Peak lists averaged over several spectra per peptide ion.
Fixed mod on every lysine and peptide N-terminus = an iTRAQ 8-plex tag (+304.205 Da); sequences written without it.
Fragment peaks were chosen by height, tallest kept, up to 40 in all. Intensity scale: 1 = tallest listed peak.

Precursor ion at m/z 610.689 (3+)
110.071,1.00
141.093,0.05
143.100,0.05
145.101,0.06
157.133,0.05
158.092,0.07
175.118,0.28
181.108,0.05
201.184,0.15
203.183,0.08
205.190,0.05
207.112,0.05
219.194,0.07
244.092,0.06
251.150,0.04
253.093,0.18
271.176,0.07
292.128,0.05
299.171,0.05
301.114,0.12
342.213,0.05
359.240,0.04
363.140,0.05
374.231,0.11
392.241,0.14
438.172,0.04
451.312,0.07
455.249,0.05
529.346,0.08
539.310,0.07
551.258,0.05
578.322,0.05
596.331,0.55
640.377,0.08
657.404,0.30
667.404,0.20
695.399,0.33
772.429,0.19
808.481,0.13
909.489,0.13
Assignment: SFGVLIHDQGIALR
How sure: 99%
PTMs: only the fixed ones; Calculated mass: 1829.0466 Da; Organism: Arabidopsis thaliana
Interpreted peaks:
mz,ion
110.071,immonium H
158.092,y1-NH3
175.118,y1
244.092,internal DQ
251.150,internal IH
253.093,internal HD
271.176,y2-NH3
299.171,internal QGI
301.114,internal DQG
342.213,y3-NH3
359.240,y3
392.241,b1
438.172,internal HDQG
455.249,y8++
529.346,y5
539.310,b2
578.322,b3-H2O
596.331,b3
640.377,y6-NH3
657.404,y6
667.404,a4
695.399,b4
772.429,y7
808.481,b5
909.489,y8

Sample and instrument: Taxonomy: Arabidopsis thaliana. The fragmentation method was HCD.